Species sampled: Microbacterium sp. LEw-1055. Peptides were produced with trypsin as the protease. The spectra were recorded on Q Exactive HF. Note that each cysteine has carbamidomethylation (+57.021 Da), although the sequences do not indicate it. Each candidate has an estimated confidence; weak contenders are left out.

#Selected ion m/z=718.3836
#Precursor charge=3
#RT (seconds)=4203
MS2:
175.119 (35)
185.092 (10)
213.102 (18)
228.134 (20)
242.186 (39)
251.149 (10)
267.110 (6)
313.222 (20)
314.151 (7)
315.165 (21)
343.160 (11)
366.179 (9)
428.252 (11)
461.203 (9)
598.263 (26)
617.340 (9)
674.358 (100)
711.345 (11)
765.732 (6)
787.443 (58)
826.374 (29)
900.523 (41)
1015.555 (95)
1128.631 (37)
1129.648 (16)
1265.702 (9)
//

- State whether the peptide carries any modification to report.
  No modification to report.

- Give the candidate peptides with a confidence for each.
  LKADPSFEHIDIIGGNVATR
Assignment confidence: 0.99

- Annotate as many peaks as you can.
  - 175.119: y1
- 617.340: y6
- 674.358: y7
- 787.443: y8
- 900.523: y9
- 1015.555: y10
- 1128.631: y11
- 1265.702: y12
- 242.186: b2
- 313.222: b3
- 428.252: b4
- 185.092: int PS
- 228.134: int IGG
- 251.149: int HI
- 267.110: int EH
- 315.165: int KAD
- 366.179: int HID
- 461.203: int PSFE
- 598.263: int PSFEH
- 711.345: int PSFEHI

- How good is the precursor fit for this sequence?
  The calculated value is m/z 718.3832, and the resulting error is +0.6 ppm.

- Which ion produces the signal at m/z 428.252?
  The signal at m/z 428.252 is annotated b4: the first 4 residues (LKAD), charge 1+.

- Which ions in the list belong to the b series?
  b2, b3 and b4.